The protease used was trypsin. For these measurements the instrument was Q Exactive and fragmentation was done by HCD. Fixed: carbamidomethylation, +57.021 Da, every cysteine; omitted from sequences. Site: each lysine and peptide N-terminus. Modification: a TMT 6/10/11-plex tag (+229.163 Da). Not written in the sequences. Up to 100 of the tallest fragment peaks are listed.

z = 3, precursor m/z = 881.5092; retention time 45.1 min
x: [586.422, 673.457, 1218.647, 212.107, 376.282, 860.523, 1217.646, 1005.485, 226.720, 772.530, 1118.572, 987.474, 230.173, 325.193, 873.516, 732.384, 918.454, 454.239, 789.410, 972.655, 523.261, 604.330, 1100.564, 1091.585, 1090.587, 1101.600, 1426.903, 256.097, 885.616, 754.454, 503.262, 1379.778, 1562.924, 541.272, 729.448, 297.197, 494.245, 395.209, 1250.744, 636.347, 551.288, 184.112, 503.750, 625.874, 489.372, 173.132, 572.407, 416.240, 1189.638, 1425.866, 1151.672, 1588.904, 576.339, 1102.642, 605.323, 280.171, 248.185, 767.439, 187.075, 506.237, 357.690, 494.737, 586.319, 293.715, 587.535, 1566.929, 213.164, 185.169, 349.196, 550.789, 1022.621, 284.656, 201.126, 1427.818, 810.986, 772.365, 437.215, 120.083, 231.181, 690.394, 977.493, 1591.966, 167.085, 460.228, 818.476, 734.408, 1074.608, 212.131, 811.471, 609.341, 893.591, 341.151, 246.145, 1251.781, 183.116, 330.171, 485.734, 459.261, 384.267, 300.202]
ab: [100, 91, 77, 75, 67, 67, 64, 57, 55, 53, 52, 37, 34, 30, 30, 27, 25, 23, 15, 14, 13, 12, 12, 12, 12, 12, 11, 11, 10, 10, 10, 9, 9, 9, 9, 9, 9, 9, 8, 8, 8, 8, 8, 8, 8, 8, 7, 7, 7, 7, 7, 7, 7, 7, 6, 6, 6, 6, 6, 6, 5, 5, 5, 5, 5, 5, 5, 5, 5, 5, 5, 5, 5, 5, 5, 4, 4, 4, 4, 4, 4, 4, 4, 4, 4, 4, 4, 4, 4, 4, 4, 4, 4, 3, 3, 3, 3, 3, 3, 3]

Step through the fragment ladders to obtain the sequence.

A neutral mass of 2641.506 Da follows from the precursor at m/z 881.5092 with charge 3+.

y series read C-terminus first; origin at water plus a proton (19.018):
y1 376.282: +357.264 = K(+229.16)
y2 489.372: +113.090 = L/I
y3 586.422: +97.050 = P
y4 673.457: +87.035 = S
y5 772.530: +99.073 = V
y6 885.616: +113.086 = L/I
y7 972.655: +87.039 = S
y 1425.866: +453.211 = a gap, left open
Last y ion to whole peptide (MH+): 1216.65 = a gap, left open

b series, reading in from the N-terminus, initial value a proton (1.007):
b 416.240: +415.233 = a gap that fits W, or A + D, or E + G, after taking off the terminal +229.16 (order open)
b 604.330: +188.090 = a gap that fits S + T (order open)
b 732.384: +128.054 = Q
b 789.410: +57.026 = G
b 918.454: +129.044 = E
b 1005.485: +87.031 = S
b 1118.572: +113.087 = L/I
b 1217.646: +99.074 = V

The steps fix <415.233><188.090>QGESLV<453.211>SLVSPLK, where a mass stands for residues that they leave open. Read L as L or I.

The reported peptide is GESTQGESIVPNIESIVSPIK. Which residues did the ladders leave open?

The gap of 415.233 is [TMT6plex]-GE, calculated 415.227.
The gap of 188.090 is ST, calculated 188.080.
The gap of 453.211 is PNIE, calculated 453.222.
Whole peptide: calculated 2641.458 Da, measured 2641.506.

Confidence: 0.99
Peaks accounted for:
y3 586.422
y4 673.457
b10 iso1 1218.647
PN internal 212.107
y1 376.282
b10 1217.646
b8 1005.485
y5 772.530
b9 1118.572
b8-H2O 987.474
cleaved tag 230.173
PNI internal 325.193
b5 732.384
b7 918.454
PNIE internal 454.239
b6 789.410
y7 972.655
b4 604.330
b9-H2O 1100.564
a9 iso1 1091.585
a9 1090.587
y6 885.616
y12-NH3++ 754.454
PNIES internal 541.272
PN-CO internal 184.112
y2 489.372
SI-CO internal 173.132
b2 416.240
a10 1189.638
y11 1425.866
b4 iso1 605.323
GE internal 187.075
b4-H2O 586.319
y3++ 293.715
IV internal 213.164
IV-CO internal 185.169
SI internal 201.126
cleaved tag iso1 231.181
a8 977.493
SI-H2O internal 183.116
ESI internal 330.171
SIV internal 300.202